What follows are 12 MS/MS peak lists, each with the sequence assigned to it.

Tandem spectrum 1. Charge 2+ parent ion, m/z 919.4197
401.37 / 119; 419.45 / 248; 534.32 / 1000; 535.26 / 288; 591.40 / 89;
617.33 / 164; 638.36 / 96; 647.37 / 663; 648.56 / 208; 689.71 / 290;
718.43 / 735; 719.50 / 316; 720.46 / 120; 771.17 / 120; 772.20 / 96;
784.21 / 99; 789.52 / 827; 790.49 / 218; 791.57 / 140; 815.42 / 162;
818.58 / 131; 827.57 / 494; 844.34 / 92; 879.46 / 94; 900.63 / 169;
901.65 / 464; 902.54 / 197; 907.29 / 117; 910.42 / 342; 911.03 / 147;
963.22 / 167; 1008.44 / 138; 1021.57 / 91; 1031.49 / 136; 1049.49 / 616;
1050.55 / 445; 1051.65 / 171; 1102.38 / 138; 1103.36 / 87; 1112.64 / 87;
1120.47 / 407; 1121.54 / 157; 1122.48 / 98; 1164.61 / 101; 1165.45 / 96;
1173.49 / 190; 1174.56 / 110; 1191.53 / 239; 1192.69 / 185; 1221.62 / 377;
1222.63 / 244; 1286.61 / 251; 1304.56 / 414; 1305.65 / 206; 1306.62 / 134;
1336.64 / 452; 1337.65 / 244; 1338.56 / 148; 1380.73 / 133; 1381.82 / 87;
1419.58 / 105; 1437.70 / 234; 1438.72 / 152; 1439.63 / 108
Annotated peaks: y4 at 534.32, y5 +I at 647.37, y6 +A at 718.43, y7 +A at 789.52, y10 +DME at 1164.61, y11 +G at 1221.62, y12 +D at 1336.64, y13 +T at 1437.70, y15++ +SE at 827.57, b6 at 617.33, b11 at 1120.47, b12 +A at 1191.53, b13 +I at 1304.56, b14 +D at 1419.58, b10-H2O at 1031.49, b12-H2O at 1173.49, b13-H2O at 1286.61, b4 or y3-H2O at 401.37, y9 or b10 at 1049.49, precursor-H2O++ at 910.42, y4 isotope at 535.26, y5 isotope at 648.56, y6 isotope at 719.50, y7 isotope at 790.49, b11 isotope at 1121.54, b12-H2O isotope at 1174.56, b12 isotope at 1192.69, y11 isotope at 1222.63, b13 isotope at 1305.65, y12 isotope at 1337.65, y13 isotope at 1438.72
Plausible peptides:
#1 ALSETDGDMEAAIDLMR (99%)
Precursor mass error: +0.8 ppm
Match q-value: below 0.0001
Precursor neutral mass: 1836.825 Da
Order not shown by the fragments: A1-L2, S3-E4, D8-E10, L15-R17

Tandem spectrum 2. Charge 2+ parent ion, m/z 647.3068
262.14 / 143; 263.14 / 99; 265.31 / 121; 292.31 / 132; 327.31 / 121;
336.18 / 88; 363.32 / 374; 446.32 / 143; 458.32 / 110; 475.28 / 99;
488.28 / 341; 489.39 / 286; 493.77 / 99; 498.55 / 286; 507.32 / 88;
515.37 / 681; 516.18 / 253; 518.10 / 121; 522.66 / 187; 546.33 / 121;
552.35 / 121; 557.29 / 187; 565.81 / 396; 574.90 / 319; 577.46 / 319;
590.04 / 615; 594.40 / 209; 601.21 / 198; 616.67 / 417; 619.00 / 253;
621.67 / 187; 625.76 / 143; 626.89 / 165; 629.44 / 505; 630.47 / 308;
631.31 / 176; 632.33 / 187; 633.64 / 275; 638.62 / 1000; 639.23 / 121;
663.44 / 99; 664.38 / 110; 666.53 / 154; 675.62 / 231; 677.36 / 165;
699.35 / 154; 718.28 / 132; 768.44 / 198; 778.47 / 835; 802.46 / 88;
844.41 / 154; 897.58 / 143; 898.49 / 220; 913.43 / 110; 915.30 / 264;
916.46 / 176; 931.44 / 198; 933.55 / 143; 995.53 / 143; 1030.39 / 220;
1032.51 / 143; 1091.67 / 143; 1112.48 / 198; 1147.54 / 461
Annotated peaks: y2 +DK at 262.14, y3 +T at 363.32, y5 +TI at 577.46, y6 +S at 664.38, y7 +N at 778.47, y9++ +NH at 515.37, y10++ +T at 565.81, b2 +YT at 265.31, b8 at 931.44, b9 +T at 1032.51, b10 +D at 1147.54, y8-NH3 at 898.49, b6-H2O at 699.35, b8-H2O at 913.43, a4 at 488.28, y4-H2O or y8++ at 458.32, precursor-H2O++ at 638.62
Plausible peptides:
#1 YTNHNSTITDK (99%)
Precursor mass error: -0.5 ppm
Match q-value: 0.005
Precursor neutral mass: 1292.599 Da
Order not shown by the fragments: N3-H4, T7-I8

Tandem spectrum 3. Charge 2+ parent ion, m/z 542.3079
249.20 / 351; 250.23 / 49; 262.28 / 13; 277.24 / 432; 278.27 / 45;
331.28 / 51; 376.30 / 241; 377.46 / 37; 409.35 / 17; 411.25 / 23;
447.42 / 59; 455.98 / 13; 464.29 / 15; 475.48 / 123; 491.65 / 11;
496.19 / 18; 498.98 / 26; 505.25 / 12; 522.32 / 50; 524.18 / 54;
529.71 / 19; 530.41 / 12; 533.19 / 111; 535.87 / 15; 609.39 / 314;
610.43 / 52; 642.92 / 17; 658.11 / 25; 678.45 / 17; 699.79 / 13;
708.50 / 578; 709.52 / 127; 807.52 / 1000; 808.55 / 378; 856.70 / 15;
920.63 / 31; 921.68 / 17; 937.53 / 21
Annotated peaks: y4 at 522.32, y5 +S at 609.39, y6 +V at 708.50, y7 +V at 807.52, y8 +L at 920.63, b2 +YL at 277.24, b3 +V at 376.30, b4 +V at 475.48, b8 at 937.53, a2 at 249.20, a4 at 447.42, precursor-H2O++ at 533.19, b3 isotope at 377.46, y5 isotope at 610.43, y6 isotope at 709.52, y7 isotope at 808.55, y8 isotope at 921.68
Plausible peptides:
#1 YLVVSLFDK (99%)
Precursor mass error: +0.0 ppm
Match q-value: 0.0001
Precursor neutral mass: 1082.601 Da
Order not shown by the fragments: L6-D8

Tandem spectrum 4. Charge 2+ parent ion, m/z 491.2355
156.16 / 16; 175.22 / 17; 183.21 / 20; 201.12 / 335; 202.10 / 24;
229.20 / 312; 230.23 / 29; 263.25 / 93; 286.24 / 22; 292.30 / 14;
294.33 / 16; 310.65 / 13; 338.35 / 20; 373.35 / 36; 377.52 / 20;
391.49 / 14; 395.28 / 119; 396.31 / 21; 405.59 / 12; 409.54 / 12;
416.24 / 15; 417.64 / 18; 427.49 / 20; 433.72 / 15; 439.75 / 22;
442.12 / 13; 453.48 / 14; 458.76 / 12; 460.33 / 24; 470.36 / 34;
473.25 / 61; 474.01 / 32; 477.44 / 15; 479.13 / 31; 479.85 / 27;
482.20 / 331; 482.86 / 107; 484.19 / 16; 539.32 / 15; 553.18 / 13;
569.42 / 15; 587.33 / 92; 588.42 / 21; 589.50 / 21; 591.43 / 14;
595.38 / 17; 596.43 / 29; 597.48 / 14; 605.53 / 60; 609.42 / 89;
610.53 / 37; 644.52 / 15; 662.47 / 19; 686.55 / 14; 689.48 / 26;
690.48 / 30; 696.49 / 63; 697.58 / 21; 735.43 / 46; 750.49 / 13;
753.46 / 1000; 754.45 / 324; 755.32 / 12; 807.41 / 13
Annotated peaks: y3 +GYR at 395.28, y5 +DV at 609.42, y6 +S at 696.49, y7 +G at 753.46, b2 +DI at 229.20, b3 +G at 286.24, b4 +S at 373.35, b6 +DV at 587.33, y7-H2O at 735.43, b5-H2O at 470.36, a2 at 201.12, a5 at 460.33, precursor-H2O++ at 482.20, y3 isotope at 396.31, b6 isotope at 588.42, y5 isotope at 610.53, y6 isotope at 697.58, y7 isotope at 754.45
Plausible peptides:
#1 DIGSDVGYR (99%)
Precursor mass error: +0.1 ppm
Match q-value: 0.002
Precursor neutral mass: 980.456 Da
Order not shown by the fragments: D1-I2, D5-V6, G7-R9

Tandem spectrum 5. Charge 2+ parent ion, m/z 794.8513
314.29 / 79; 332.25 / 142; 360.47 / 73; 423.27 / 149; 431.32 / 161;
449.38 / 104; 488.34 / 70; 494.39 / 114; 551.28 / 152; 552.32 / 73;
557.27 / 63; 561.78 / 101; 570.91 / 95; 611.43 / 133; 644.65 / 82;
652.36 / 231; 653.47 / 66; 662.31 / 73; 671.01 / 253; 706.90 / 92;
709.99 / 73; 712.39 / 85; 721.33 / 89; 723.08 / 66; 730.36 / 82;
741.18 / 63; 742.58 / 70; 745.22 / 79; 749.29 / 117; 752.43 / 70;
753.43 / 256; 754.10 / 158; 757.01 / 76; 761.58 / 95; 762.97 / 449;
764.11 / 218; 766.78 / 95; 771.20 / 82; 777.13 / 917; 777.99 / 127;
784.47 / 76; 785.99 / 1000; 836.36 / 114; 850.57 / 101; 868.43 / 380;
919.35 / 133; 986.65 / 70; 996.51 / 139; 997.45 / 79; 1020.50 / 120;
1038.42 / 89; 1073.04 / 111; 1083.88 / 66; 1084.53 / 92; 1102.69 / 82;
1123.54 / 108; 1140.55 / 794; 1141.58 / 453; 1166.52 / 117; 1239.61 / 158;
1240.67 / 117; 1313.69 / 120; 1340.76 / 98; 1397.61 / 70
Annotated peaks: y3 +M(+15.99)TR at 423.27, y4 +A at 494.39, y5 +G at 551.28, y6 +T at 652.36, y7 +T at 753.43, y8 +D at 868.43, y9 +Q at 996.51, y11 +GS at 1140.55, y11++ at 570.91, y12 +V at 1239.61, y13 +T at 1340.76, y13++ at 671.01, b4 at 449.38, b7 +GSQ at 721.33, b8 +D at 836.36, b10 +TT at 1038.42, b12 +GA at 1166.52, b13 +M(+15.99) at 1313.69, y11-NH3 at 1123.54, b3-H2O at 332.25, b4-H2O at 431.32, b5-H2O at 488.34, b9-H2O at 919.35, b10-H2O at 1020.50, b14-NH3 at 1397.61, precursor-H2O++ at 785.99, y5 isotope at 552.32, y6 isotope at 653.47, y9 isotope at 997.45, y11 isotope at 1141.58, y12 isotope at 1240.67
Plausible peptides:
#1 M(+15.99)TTVGSQDTTGAM(+15.99)TR (99%)
Precursor mass error: +0.7 ppm
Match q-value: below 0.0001
Precursor neutral mass: 1587.688 Da
Order not shown by the fragments: M1-T2, G5-S6, T14-R15

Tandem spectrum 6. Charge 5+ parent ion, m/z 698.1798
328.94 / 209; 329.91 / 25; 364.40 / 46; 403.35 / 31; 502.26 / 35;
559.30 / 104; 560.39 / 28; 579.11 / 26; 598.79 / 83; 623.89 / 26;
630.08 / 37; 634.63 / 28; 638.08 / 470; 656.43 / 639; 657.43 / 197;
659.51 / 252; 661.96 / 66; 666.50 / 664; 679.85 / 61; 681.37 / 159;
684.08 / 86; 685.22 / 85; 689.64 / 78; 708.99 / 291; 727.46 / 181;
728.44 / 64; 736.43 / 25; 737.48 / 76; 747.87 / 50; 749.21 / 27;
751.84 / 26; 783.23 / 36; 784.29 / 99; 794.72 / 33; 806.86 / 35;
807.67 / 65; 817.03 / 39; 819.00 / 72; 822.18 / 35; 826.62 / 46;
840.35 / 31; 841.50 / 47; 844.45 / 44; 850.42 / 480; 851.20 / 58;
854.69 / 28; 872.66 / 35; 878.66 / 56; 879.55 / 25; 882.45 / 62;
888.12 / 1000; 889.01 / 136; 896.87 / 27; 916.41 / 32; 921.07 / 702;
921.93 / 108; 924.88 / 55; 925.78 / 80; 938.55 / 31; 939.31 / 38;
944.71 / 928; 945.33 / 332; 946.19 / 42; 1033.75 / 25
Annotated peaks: y4 at 502.26, y5 +G at 559.30, y6 +P at 656.43, y6++ at 328.94, y7 +A at 727.46, y8 +V at 826.62, b10 at 1033.75, b24+++ at 850.42, b25+++ +I at 888.12, b26+++ +V at 921.07, b27+++ +A at 944.71, y5 isotope at 560.39, y6 isotope at 657.43, y7 isotope at 728.44
Plausible peptides:
#1 VVNPLGKPIDGKGDIDTQHSHPLEIVAPGVIDR (90%)
Precursor mass error: -0.1 ppm
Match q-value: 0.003
Precursor neutral mass: 3485.863 Da
Order not shown by the fragments: V1-D10, G11-E24, V30-R33

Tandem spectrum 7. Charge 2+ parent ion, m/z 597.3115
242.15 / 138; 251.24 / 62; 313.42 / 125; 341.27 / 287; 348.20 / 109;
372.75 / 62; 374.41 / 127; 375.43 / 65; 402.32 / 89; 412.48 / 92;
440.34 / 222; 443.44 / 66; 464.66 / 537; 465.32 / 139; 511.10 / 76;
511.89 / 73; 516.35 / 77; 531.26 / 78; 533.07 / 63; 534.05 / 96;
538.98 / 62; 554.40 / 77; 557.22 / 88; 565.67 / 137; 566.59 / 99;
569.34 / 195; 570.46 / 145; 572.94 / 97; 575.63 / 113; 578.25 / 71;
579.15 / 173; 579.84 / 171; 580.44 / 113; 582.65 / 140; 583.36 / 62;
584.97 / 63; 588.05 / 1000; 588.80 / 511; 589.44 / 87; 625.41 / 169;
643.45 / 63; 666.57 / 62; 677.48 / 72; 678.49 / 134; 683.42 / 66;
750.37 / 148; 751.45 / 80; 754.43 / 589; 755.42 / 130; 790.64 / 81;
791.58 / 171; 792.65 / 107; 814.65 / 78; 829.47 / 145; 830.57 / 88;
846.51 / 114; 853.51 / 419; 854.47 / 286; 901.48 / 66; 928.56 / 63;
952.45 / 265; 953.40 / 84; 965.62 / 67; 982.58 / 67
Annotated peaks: y3 +NSK at 348.20, y5 +NY at 625.41, y6 +E at 754.43, y7 +V at 853.51, y8 +V at 952.45, b3 +GAI at 242.15, b4 +V at 341.27, b5 +V at 440.34, b6 +E at 569.34, b7 +N at 683.42, b8 +Y at 846.51, b8-NH3 at 829.47, y5++ or a4 at 313.42, precursor-H2O++ at 588.05, y6 isotope at 755.42, b8-NH3 isotope at 830.57, y7 isotope at 854.47, y8 isotope at 953.40
Plausible peptides:
#1 GAIVVENYNSK (99%)
Precursor mass error: -0.3 ppm
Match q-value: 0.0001
Precursor neutral mass: 1192.608 Da
Order not shown by the fragments: G1-I3, N9-K11

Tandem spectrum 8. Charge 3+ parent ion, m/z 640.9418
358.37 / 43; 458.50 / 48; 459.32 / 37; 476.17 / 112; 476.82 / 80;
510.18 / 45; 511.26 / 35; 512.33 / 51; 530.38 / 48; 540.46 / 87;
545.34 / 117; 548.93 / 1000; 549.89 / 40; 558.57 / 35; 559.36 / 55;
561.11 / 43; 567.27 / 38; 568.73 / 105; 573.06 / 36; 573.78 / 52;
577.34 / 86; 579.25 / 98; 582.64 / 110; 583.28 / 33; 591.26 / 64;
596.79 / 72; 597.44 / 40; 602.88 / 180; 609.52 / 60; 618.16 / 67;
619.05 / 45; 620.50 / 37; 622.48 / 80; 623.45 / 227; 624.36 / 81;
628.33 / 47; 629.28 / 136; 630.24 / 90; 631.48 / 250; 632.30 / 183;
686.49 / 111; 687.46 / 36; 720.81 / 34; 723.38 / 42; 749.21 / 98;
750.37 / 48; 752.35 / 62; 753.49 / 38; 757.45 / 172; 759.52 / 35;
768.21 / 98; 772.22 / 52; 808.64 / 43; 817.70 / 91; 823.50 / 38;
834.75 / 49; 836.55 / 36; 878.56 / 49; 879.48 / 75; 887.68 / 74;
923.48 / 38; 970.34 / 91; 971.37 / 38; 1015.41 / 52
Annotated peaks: y5 at 629.28, y6 +G at 686.49, y7 +A at 757.45, y9++ +GH at 476.17, y11++ +SD at 577.34, y14++ +NND at 749.21, y15++ +H at 817.70, y15+++ at 545.34, y16+++ +T at 579.25, y17+++ +A at 602.88, b7 at 768.21, b9 +SD at 970.34, b11++ +GH at 582.64, y6 isotope at 687.46, b9 isotope at 971.37
Plausible peptides:
#1 DATHNNDSDGHAGFSFTK (90%)
Precursor mass error: +0.1 ppm
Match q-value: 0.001
Precursor neutral mass: 1919.804 Da
Order not shown by the fragments: N5-D7, S8-D9, G10-H11, F14-K18

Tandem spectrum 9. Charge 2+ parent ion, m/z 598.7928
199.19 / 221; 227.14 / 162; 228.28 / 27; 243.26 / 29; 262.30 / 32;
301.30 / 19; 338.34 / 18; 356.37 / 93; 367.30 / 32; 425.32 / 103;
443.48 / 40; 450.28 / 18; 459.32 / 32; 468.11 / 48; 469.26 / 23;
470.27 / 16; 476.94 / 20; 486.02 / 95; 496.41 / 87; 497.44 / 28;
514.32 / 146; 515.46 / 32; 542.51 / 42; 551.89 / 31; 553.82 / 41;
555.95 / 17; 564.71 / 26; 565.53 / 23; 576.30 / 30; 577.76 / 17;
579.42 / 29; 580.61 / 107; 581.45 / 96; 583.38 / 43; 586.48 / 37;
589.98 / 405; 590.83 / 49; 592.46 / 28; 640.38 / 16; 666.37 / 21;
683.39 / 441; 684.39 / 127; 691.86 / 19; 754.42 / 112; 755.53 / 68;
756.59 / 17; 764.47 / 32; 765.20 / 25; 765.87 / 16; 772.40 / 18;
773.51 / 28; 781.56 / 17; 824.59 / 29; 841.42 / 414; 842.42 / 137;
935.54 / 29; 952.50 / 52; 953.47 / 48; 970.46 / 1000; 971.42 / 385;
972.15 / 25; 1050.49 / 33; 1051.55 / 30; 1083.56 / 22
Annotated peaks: y2 +DK at 262.30, y6 at 683.39, y7 +A at 754.42, y8 +S at 841.42, y9 +E at 970.46, y9++ at 486.02, y10 +I at 1083.56, b2 +II at 227.14, b3 +E at 356.37, b5 +SA at 514.32, b8 +SGN at 772.40, b9 +Y at 935.54, b10 +D at 1050.49, y6-NH3 at 666.37, y9-H2O at 952.50, b5-H2O at 496.41, b6-H2O at 583.38, b7-H2O at 640.38, a2 at 199.19, b4-H2O or y3 at 425.32, precursor-H2O++ at 589.98, b5-H2O isotope at 497.44, b5 isotope at 515.46, y6 isotope at 684.39, y8 isotope at 842.42, y9 isotope at 971.42
Plausible peptides:
#1 IIESASGNYDK (99%)
Precursor mass error: -0.9 ppm
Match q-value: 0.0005
Precursor neutral mass: 1195.571 Da
Order not shown by the fragments: S6-N8

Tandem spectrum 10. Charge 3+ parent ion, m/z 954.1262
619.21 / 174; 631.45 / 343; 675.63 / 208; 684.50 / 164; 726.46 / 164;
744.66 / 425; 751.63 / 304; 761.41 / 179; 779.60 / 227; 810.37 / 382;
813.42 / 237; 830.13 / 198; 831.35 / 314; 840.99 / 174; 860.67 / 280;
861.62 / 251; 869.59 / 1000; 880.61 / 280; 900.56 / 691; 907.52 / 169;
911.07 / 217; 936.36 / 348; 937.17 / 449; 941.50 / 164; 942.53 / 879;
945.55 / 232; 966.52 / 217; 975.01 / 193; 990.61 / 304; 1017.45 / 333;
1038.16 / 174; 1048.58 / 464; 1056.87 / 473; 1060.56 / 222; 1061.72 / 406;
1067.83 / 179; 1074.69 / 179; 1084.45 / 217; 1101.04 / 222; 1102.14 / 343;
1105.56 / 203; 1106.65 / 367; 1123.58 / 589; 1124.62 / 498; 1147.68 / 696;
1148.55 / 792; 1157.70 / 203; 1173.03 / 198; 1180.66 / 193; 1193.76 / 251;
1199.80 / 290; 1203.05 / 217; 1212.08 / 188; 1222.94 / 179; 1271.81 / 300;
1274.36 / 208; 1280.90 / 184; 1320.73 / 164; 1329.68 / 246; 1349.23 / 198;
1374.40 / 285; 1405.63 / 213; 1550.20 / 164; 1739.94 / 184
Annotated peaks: y10 at 1123.58, y17++ at 1017.45, y23++ at 1280.90, b10 at 941.50, b16++ at 869.59, b20++ at 1056.87, b23++ +NPV at 1212.08, y10-H2O at 1105.56, y19-H2O++ at 1101.04, y21-H2O++ at 1193.76, y23-H2O++ at 1271.81, b9-H2O at 810.37, b16-H2O++ at 860.67, y10 isotope at 1124.62
Plausible peptides:
#1 SVNGVNASVLDYYQNIGTSENPVYEK (90%)
Precursor mass error: +0.2 ppm
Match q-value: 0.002
Precursor neutral mass: 2859.357 Da
Order not shown by the fragments: S1-N3, G4-V9, D11-I16, G17-E20, N21-V23, Y24-K26

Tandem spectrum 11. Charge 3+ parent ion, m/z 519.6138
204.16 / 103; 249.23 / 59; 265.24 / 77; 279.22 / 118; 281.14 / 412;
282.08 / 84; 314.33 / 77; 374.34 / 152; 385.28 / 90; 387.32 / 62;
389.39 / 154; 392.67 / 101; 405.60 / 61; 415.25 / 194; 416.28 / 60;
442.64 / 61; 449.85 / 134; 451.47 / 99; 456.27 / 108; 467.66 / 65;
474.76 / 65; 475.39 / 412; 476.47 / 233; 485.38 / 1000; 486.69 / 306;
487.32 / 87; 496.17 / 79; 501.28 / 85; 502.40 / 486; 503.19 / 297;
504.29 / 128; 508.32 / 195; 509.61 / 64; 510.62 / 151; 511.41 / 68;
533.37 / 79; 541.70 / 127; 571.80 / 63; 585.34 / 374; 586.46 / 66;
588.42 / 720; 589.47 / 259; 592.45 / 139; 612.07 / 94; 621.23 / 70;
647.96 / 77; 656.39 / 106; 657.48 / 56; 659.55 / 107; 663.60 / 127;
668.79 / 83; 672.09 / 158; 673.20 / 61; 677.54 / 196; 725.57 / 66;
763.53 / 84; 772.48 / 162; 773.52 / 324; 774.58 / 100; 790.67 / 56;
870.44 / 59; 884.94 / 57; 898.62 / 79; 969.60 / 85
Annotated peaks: y2 +GK at 204.16, y4 +GI at 374.34, y5 +T at 475.39, y6 +I at 588.42, y7 +A at 659.55, y8 +N at 773.52, y9++ +Q at 451.47, y10++ +A at 486.69, y12++ +VA at 571.80, y14++ +AE at 672.09, b4 at 415.25, b6 +VA at 585.34, b7 +A at 656.39, b8++ +Q at 392.67, b9 +N at 898.62, b9++ at 449.85, b10 +A at 969.60, b10++ at 485.38, b11++ +I at 541.70, b12++ +T at 592.45, b14++ +GI at 677.54, b13-H2O++ at 612.07, b4 isotope at 416.28, b6 isotope at 586.46, y6 isotope at 589.47, b7 isotope at 657.48, y8 isotope at 774.58
Plausible peptides:
#1 VDAEVAAQNAITGIGK (99%)
Precursor mass error: -0.7 ppm
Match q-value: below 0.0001
Precursor neutral mass: 1555.820 Da
Order not shown by the fragments: V1-D2, A3-E4, V5-A6, G13-I14, G15-K16

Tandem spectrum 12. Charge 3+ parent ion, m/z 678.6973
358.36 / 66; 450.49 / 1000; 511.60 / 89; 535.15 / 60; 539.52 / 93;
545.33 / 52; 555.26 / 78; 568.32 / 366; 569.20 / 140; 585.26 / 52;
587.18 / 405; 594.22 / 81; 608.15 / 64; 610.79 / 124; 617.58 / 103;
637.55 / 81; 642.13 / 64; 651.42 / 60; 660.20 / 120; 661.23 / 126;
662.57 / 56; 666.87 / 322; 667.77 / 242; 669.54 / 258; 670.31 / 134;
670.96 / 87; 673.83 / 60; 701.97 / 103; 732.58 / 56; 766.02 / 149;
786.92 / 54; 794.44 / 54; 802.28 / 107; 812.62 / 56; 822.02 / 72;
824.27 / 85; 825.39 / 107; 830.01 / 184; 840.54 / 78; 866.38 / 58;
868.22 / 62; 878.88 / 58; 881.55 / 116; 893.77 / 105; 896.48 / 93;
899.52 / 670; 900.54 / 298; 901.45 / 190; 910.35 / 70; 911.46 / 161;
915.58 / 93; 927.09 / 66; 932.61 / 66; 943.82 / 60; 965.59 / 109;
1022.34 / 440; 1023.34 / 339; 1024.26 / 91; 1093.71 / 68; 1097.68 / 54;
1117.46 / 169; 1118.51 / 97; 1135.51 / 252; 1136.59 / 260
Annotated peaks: y9 at 899.52, y9++ at 450.49, y18++ at 868.22, b9 at 802.28, b10 +Y at 965.59, b11 +G at 1022.34, b11++ at 511.60, b12 +I at 1135.51, b12++ at 568.32, b17++ at 824.27, y9-H2O at 881.55, y19-H2O++ at 915.58, b6-H2O at 555.26, b12-H2O at 1117.46, b19-H2O++ at 878.88, y9 isotope at 900.54, b11 isotope at 1023.34, b12-H2O isotope at 1118.51
Plausible peptides:
#1 VSIDASGGDYGIPTTIVAGIK (90%)
Precursor mass error: +1.0 ppm
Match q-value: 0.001
Precursor neutral mass: 2033.070 Da
Order not shown by the fragments: V1-I3, D4-D9, P13-V17, A18-K21

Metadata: Species listed for the study: Bathymodiolus thermophilus and Bathymodiolus azoricus. Sample details: material: gill tissue. For digestion, trypsin was used. Fragment tolerance: 0.5 m/z.